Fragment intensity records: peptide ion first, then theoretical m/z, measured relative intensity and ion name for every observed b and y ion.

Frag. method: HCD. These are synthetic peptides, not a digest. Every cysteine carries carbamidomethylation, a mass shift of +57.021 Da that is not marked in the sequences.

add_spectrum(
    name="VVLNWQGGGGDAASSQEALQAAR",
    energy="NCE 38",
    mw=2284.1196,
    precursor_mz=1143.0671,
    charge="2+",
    peak_mz=[175.119, 199.144, 246.156, 312.228, 317.193, 426.271, 445.252, 558.336, 612.350, 629.373, 758.416, 886.474, 973.506, 1060.538, 1131.575, 1202.612, 1317.639, 1374.661, 1431.682, 1488.704, 1527.719, 1545.725, 1656.761, 1673.784, 1859.863],
    y=[526, 981, 265, 199, 401, 173, 418, 289, 264, 630, 224, 181, 332, 526, 314, 741, 135, 187, 192, 241, 94, 1000, 243, 171, 48],
    label=["y1", "b2", "y2", "b3", "y3", "b4", "y4", "y5", "b5", "y6", "y7", "y8", "y9", "y10", "y11", "y12", "y13", "y14", "y15", "y16", "b16", "y17", "b17", "y18", "y19"]
)

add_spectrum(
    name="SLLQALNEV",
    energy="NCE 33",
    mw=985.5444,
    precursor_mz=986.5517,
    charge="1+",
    peak_mz=[201.123, 247.129, 314.207, 361.172, 442.266, 474.256, 513.303, 626.387, 673.352, 740.430, 869.473],
    y=[937, 61, 654, 121, 448, 33, 1000, 120, 44, 35, 149],
    label=["b2", "y2", "b3", "y3", "b4", "y4", "b5", "b6", "y6", "b7", "b8"]
)

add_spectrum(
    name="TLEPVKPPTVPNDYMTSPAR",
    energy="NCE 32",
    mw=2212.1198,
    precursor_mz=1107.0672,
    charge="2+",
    peak_mz=[175.119, 215.139, 343.209, 344.182, 430.241, 441.234, 531.289, 540.303, 576.261, 662.329, 668.398, 724.846, 765.451, 773.372, 825.392, 837.419, 935.480, 935.966, 940.419, 1000.001, 1062.619, 1151.515, 1250.583, 1351.631, 1388.742, 1448.684, 1545.737, 1673.832, 1772.900, 1869.953],
    y=[13, 138, 13, 94, 14, 80, 9, 68, 8, 11, 12, 13, 35, 481, 168, 122, 104, 89, 8, 11, 11, 193, 28, 36, 12, 135, 1000, 42, 8, 14],
    label=["y1", "b2", "y3", "b3", "y4", "b4", "y5", "b5", "y10 2+", "y6", "b6", "y13 2+", "b7", "y14 2+", "y7", "y15 2+", "y17 2+", "b17 2+", "y8", "y18 2+", "b10", "y10", "y11", "y12", "b13", "y13", "y14", "y15", "y16", "y17"]
)

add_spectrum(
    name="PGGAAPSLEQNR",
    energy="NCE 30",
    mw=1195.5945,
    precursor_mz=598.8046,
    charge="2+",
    peak_mz=[155.081, 175.119, 212.103, 283.140, 289.162, 354.177, 417.220, 422.220, 451.230, 457.738, 493.257, 538.262, 546.263, 659.347, 746.379, 780.389, 843.432, 914.469, 985.506, 1042.528, 1099.549],
    y=[119, 55, 167, 375, 19, 480, 38, 89, 25, 28, 32, 17, 48, 37, 53, 31, 1000, 200, 55, 92, 174],
    label=["b2", "y1", "b3", "b4", "y2", "b5", "y3", "y7 2+", "b6", "y8 2+", "y9 2+", "b7", "y4", "y5", "y6", "b9", "y7", "y8", "y9", "y10", "y11"]
)

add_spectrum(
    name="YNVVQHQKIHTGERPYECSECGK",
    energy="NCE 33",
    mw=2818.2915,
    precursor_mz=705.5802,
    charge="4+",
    peak_mz=[147.113, 204.134, 278.114, 364.165, 377.182, 570.572, 693.651, 736.301, 739.337, 782.023, 786.825, 815.046, 819.385, 848.069, 855.354, 886.083, 911.896, 975.943, 1039.973, 1108.502],
    y=[189, 149, 1000, 232, 371, 105, 69, 148, 517, 224, 298, 529, 92, 486, 389, 290, 118, 153, 120, 75],
    label=["y1", "y2", "b2", "y3", "b3", "y14 3+", "y17 3+", "y12 2+", "y18 3+", "y19 3+", "y13 2+", "y20 3+", "b20 3+", "y21 3+", "y14 2+", "y22 3+", "y15 2+", "y16 2+", "y17 2+", "y18 2+"]
)

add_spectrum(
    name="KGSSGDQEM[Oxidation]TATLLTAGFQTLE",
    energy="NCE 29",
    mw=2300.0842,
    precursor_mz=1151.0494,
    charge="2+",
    peak_mz=[148.060, 186.124, 261.145, 362.192, 490.251, 532.236, 554.732, 605.256, 637.319, 660.295, 661.798, 694.341, 718.340, 765.378, 768.864, 789.337, 804.383, 832.893, 866.425, 906.428, 936.373, 970.457, 979.509, 1020.981, 1037.420, 1077.523, 1108.458, 1209.505, 1322.589, 1435.673, 1607.758],
    y=[309, 97, 348, 367, 901, 510, 129, 696, 198, 374, 469, 234, 883, 428, 785, 398, 125, 1000, 702, 335, 397, 140, 361, 619, 261, 364, 917, 693, 840, 691, 134],
    label=["y1", "b2", "y2", "y3", "y4", "b6", "b11 2+", "b12 2+", "y5", "b7", "b13 2+", "y6", "b14 2+", "y7", "b15 2+", "b8", "b16 2+", "b17 2+", "y8", "b18 2+", "b9", "b19 2+", "y9", "b20 2+", "b10", "b21 2+", "b11", "b12", "b13", "b14", "b16"]
)

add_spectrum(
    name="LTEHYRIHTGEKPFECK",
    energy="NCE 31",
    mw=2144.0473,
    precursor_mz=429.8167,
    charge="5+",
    peak_mz=[147.113, 215.139, 307.143, 340.657, 404.705, 436.186, 449.224, 497.737, 501.258, 548.261, 555.612, 576.301, 583.254, 601.298, 644.304, 644.312, 680.307, 832.914],
    y=[431, 150, 672, 1000, 89, 227, 62, 427, 107, 409, 550, 103, 426, 962, 101, 101, 704, 91],
    label=["y1", "b2", "y2", "y5 2+", "y6 2+", "y3", "y11 3+", "y8 2+", "y12 3+", "y9 2+", "y13 3+", "b9 2+", "y4", "y14 3+", "b5", "y15 3+", "y5", "y13 2+"]
)

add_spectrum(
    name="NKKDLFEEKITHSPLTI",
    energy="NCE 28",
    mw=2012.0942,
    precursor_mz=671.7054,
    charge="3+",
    peak_mz=[132.102, 186.124, 233.150, 243.145, 443.286, 486.267, 566.803, 569.827, 623.346, 634.348, 742.399, 785.915, 821.938, 875.462, 881.509, 885.985, 890.983, 941.507, 1004.505],
    y=[542, 81, 870, 263, 289, 141, 166, 120, 158, 101, 350, 1000, 128, 222, 130, 426, 954, 205, 117],
    label=["y1", "b3 2+", "y2", "b2", "y4", "b4", "b9 2+", "y10 2+", "b10 2+", "y11 2+", "b12 2+", "b13 2+", "y14 2+", "b7", "y8", "y15 2+", "b15 2+", "b16 2+", "b8"]
)

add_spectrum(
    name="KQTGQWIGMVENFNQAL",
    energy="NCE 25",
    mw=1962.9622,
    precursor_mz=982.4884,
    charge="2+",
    peak_mz=[132.102, 203.139, 257.161, 331.198, 358.208, 445.241, 543.289, 592.309, 629.816, 686.838, 706.352, 729.368, 760.372, 817.393, 835.394, 842.452, 881.422, 899.473, 916.941, 934.463, 1030.514, 1122.525, 1129.582, 1235.609, 1258.625, 1372.668, 1519.736],
    y=[62, 50, 46, 225, 78, 212, 235, 95, 29, 62, 134, 342, 103, 199, 209, 1000, 794, 149, 631, 153, 366, 203, 404, 52, 149, 77, 44],
    label=["y1", "y2", "b2", "y3", "b3", "y4", "b5", "y5", "b11 2+", "b12 2+", "y6", "b6", "b13 2+", "b14 2+", "y7", "b7", "b15 2+", "b8", "b16 2+", "y8", "b9", "y10", "b10", "y11", "b11", "b12", "b13"]
)

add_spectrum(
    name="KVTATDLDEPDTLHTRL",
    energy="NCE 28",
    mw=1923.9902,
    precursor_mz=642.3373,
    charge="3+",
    peak_mz=[132.102, 228.171, 263.658, 288.203, 320.200, 329.218, 365.211, 370.724, 389.251, 400.255, 422.724, 428.238, 476.764, 487.245, 501.303, 526.310, 535.772, 541.285, 593.285, 598.799, 616.330, 639.394, 643.809, 655.341, 712.854, 729.414, 740.441, 763.378, 768.881, 798.897, 819.404, 844.441, 849.421, 855.468, 952.521, 973.484, 1081.564, 1185.563, 1196.591, 1286.611, 1309.675, 1399.695],
    y=[12, 184, 135, 68, 65, 70, 14, 179, 234, 68, 39, 32, 1000, 24, 52, 515, 12, 129, 35, 63, 212, 190, 39, 108, 88, 94, 211, 197, 34, 136, 17, 384, 542, 158, 607, 336, 119, 43, 118, 26, 22, 15],
    label=["y1", "b2", "y4 2+", "y2", "y5 2+", "b3", "b7 2+", "y6 2+", "y3", "b4", "b8 2+", "y7 2+", "y8 2+", "b9 2+", "b5", "y4", "b10 2+", "y9 2+", "b11 2+", "y10 2+", "b6", "y5", "b12 2+", "y11 2+", "y12 2+", "b7", "y6", "y13 2+", "b14 2+", "y14 2+", "b15 2+", "b8", "y15 2+", "y7", "y8", "b9", "y9", "b11", "y10", "b12", "y11", "b13"]
)

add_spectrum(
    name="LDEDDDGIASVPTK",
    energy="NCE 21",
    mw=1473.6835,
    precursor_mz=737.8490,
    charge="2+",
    peak_mz=[147.113, 229.118, 248.160, 345.213, 358.161, 444.282, 473.188, 531.314, 588.215, 602.351, 623.794, 681.307, 703.242, 760.263, 772.456, 873.347, 887.483, 944.384, 1002.510, 1031.416, 1117.537, 1130.485, 1246.580, 1361.607],
    y=[55, 214, 33, 1000, 73, 171, 96, 184, 88, 456, 83, 41, 95, 44, 141, 137, 120, 81, 114, 63, 142, 145, 152, 59],
    label=["y1", "b2", "y2", "y3", "b3", "y4", "b4", "y5", "b5", "y6", "y12 2+", "y13 2+", "b6", "b7", "y8", "b8", "y9", "b9", "y10", "b10", "y11", "b11", "y12", "y13"]
)